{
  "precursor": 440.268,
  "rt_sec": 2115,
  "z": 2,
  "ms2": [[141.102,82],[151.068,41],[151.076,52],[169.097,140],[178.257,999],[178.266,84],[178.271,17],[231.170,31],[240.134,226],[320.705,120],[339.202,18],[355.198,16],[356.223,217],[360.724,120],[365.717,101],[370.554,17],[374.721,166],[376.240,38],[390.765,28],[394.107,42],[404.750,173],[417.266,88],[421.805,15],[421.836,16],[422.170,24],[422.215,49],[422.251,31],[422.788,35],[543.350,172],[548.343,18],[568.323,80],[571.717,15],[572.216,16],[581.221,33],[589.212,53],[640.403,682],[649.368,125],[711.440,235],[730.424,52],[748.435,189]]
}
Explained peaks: 231.170 [y2 +VI]; 543.350 [y5 +PSK]; 640.403 [y6 +P]; 320.705 [y6++]; 711.440 [y7 +A]; 356.223 [y7++]; 404.750 [y8++ +P]; 169.097 [b2 +AP]; 240.134 [b3 +A]; 649.368 [b7]; 748.435 [b8 +V]; 374.721 [b8++]; 730.424 [b8-H2O]; 365.717 [b8-H2O++]; 141.102 [a2]
Proposed peptide: APAPPSKVI (prob. 99%)
Formula: C41H70N10O11
Theoretical neutral mass: 878.5226 Da
Intensity explained: 58%
Bonds covered: 6 of 8
From protein: Wings apart-like protein homolog (WAPL, Q7Z5K2)
Neutral mass: 878.521 Da

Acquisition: In terms of species, the sample is from Homo sapiens. The sample: material: brain tumor tissue; clinical group: medulloblastoma; extract: HLA class I immunoprecipitation (W6/32). The peptides were measured without protease digestion. MS instrument: Orbitrap Fusion Lumos | fragmentation: CID.